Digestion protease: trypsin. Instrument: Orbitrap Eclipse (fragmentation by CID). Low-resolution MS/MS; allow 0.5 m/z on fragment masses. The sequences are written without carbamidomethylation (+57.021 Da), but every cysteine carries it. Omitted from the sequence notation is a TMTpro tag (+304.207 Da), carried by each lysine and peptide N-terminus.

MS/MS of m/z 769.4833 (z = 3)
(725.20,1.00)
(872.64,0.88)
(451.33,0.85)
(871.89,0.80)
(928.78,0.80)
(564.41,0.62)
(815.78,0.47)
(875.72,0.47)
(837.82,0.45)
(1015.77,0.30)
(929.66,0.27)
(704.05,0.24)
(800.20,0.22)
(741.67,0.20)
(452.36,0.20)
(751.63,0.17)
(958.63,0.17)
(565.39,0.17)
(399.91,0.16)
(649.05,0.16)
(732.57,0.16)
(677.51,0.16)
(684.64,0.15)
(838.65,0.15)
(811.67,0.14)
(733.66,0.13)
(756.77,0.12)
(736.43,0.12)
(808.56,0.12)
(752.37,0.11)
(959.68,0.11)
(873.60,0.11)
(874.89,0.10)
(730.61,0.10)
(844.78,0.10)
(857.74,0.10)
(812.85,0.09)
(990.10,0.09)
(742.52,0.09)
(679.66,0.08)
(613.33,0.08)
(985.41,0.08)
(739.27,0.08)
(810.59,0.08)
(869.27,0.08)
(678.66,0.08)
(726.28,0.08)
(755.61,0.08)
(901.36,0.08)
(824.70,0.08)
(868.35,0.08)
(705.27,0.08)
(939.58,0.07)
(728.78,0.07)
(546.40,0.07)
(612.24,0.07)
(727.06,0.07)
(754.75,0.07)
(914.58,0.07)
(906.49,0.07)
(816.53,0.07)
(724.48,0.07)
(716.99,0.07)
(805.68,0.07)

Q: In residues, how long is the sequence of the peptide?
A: Its length is 17 residues.

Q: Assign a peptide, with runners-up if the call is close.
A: VLIGALSPGLAADFLLK (prob. 99%)

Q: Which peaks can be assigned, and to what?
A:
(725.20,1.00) none
(872.64,0.88) none
(451.33,0.85) y1
(871.89,0.80) b15 2+
(928.78,0.80) b16 2+
(564.41,0.62) y2
(815.78,0.47) b14 2+
(875.72,0.47) none
(837.82,0.45) none
(1015.77,0.30) none
(929.66,0.27) none
(704.05,0.24) none
(800.20,0.22) none
(741.67,0.20) none
(452.36,0.20) y1 isotope
(751.63,0.17) none
(958.63,0.17) b7
(565.39,0.17) y2 isotope
(399.91,0.16) none
(649.05,0.16) b11 2+
(732.57,0.16) none
(677.51,0.16) y3
(684.64,0.15) b12 2+
(838.65,0.15) none
(811.67,0.14) none
(733.66,0.13) none
(756.77,0.12) none
(736.43,0.12) none
(808.56,0.12) none
(752.37,0.11) none
(959.68,0.11) b7 isotope
(873.60,0.11) none
(874.89,0.10) none
(730.61,0.10) none
(844.78,0.10) none
(857.74,0.10) none
(812.85,0.09) none
(990.10,0.09) none
(742.52,0.09) none
(679.66,0.08) none
(613.33,0.08) b10 2+
(985.41,0.08) none
(739.27,0.08) none
(810.59,0.08) y13 2+
(869.27,0.08) none
(678.66,0.08) y3 isotope
(726.28,0.08) none
(755.61,0.08) none
(901.36,0.08) none
(824.70,0.08) y4
(868.35,0.08) none
(705.27,0.08) none
(939.58,0.07) y5
(728.78,0.07) none
(546.40,0.07) y2-H2O
(612.24,0.07) none
(727.06,0.07) none
(754.75,0.07) none
(914.58,0.07) none
(906.49,0.07) none
(816.53,0.07) none
(724.48,0.07) none
(716.99,0.07) none
(805.68,0.07) none

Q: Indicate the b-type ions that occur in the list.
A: b7, b10, b11, b12, b14, b15 and b16.

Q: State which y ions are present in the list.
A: y1, y2, y3, y4, y5 and y13.